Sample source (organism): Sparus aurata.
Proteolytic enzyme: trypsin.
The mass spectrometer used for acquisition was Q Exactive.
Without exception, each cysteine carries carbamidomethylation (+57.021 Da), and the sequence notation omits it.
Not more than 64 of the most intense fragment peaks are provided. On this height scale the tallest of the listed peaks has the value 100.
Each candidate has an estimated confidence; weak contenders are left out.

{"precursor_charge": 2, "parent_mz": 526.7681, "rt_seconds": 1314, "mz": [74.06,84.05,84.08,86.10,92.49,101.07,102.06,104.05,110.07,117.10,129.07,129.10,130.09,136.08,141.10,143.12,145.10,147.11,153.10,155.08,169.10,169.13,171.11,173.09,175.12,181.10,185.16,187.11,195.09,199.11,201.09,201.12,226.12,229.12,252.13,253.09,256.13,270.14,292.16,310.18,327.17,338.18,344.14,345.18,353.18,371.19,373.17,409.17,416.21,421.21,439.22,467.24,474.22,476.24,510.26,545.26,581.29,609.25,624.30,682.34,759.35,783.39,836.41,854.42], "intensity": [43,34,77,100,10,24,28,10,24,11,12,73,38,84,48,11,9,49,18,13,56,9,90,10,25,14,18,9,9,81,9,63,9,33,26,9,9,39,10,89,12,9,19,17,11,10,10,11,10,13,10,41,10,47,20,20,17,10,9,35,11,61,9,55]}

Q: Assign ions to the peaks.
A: 147.11 is y1; 310.18 is y2; 439.22 is y3; 510.26 is y4; 581.29 is y5; 682.34 is y6; 783.39 is y7; 854.42 is y8; 476.24 is y9++; 199.11 is b2; 270.14 is b3; 371.19 is b4; 129.10 is y1-H2O; 130.09 is y1-NH3; 292.16 is y2-H2O; 421.21 is y3-H2O; 836.41 is y8-H2O; 467.24 is y9-H2O++; 181.10 is b2-H2O; 252.13 is b3-H2O; 353.18 is b4-H2O; 74.06 is a1; 171.11 is a2; 141.10 is internal-PA-CO; 145.10 is internal-AT-CO; 155.08 is internal-AT-H2O; 169.10 is internal-PA; 173.09 is internal-AT; 201.09 is internal-AE; 345.18 is internal-ATTA; 373.17 is internal-TAAE; 84.05 is imm. E-H2O; 84.08 is imm. K-NH3; 102.06 is imm. E; 136.08 is imm. Y

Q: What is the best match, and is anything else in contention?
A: TPATTAAEYK
Certainty: confident

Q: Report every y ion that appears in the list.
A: y1, y2, y3, y4, y5, y6, y7, y8 and y9.

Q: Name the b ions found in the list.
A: b2, b3 and b4.

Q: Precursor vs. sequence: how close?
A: Theoretical m/z = 526.7666, thus error = +2.9 ppm.

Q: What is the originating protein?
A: Calnexin (CANX, A0A671UDM8), residues 529 to 538.